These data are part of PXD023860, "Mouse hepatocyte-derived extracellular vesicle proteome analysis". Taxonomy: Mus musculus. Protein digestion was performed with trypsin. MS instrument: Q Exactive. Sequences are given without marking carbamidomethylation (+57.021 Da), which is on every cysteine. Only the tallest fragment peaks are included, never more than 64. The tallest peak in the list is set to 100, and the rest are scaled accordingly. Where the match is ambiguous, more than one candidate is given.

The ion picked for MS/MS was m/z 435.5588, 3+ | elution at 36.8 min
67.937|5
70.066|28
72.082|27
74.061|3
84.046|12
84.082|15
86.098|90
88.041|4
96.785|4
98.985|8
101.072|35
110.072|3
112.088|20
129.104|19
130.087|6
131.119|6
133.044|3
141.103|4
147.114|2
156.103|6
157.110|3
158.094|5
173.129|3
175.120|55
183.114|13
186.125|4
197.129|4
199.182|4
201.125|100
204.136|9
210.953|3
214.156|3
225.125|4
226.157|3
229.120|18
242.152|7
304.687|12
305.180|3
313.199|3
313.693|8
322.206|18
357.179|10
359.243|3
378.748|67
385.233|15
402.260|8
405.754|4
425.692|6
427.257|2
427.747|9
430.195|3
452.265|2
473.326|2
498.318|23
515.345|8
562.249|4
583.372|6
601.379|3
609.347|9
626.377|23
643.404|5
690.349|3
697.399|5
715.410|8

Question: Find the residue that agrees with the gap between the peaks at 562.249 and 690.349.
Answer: The interval measures 128.100 and matches lysine (K), residue mass 128.095.

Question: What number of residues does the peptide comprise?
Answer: Residues: 11.

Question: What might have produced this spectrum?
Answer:
1) EVILCKDQDGK - very strong

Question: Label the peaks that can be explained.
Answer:
72.082	V immonium
74.061	y1^2
84.046	E-H2O immonium
84.082	K-NH3 immonium
86.098	L/I immonium
88.041	D immonium
101.072	Q immonium
129.104	y1-H2O
130.087	y1-NH3
133.044	C(cam) immonium
147.114	y1
186.125	y2-H2O
201.125	a2
204.136	y2
229.120	b2
425.692	y7^2
430.195	y4-NH3
562.249	y5
690.349	y6

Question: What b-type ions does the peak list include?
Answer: b2.